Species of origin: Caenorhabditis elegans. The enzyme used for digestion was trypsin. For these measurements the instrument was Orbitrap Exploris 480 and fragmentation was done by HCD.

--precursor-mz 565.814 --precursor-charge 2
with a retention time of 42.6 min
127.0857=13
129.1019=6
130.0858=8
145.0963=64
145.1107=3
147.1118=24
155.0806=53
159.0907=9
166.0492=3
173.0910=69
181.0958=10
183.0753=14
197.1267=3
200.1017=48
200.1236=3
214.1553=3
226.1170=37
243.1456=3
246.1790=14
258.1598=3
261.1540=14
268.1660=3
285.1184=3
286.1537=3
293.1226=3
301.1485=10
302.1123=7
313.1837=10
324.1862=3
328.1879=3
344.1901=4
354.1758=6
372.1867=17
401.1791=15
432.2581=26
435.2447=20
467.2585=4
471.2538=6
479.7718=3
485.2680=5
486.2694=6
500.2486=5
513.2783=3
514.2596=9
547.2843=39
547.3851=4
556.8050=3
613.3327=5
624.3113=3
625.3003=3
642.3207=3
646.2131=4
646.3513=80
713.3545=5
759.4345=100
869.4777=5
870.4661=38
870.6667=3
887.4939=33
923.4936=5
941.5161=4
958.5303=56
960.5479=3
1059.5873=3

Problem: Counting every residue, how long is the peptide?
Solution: 10 residues long.

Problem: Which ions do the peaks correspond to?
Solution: 129.1019 -> y1-H2O+; 130.0858 -> y1-NH3+; 145.0963 -> a2+; 147.1118 -> y1+; 155.0806 -> b2-H2O+; 159.0907 -> Imm-W; 173.0910 -> b2+; 200.1017 -> AQ internal; 226.1170 -> b3-H2O+; 246.1790 -> y2+; 258.1598 -> WV-CO internal; 286.1537 -> WV internal; 301.1485 -> TAQ internal; 302.1123 -> DW internal; 313.1837 -> AQI internal; 344.1901 -> a4+; 354.1758 -> b4-H2O+; 372.1867 -> b4+; 401.1791 -> VDW internal; 432.2581 -> y3+; 435.2447 -> y7-H2O++; 467.2585 -> b5-H2O+; 471.2538 -> y8-NH3++; 479.7718 -> y8++; 485.2680 -> b5+; 500.2486 -> VDWV internal; 514.2596 -> IVDW internal; 547.2843 -> y4+; 556.8050 -> precursor-H2O++; 646.3513 -> y5+; 759.4345 -> y6+; 869.4777 -> y7-H2O+; 870.4661 -> y7-NH3+; 887.4939 -> y7+; 958.5303 -> y8+; 1059.5873 -> y9+

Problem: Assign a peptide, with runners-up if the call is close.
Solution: ATAQIVDWVK (0.99)

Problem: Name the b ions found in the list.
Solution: b2, b4 and b5.

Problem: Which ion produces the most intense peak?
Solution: It is y6+ at m/z 759.4345: the last 6 residues (IVDWVK), charge 1+.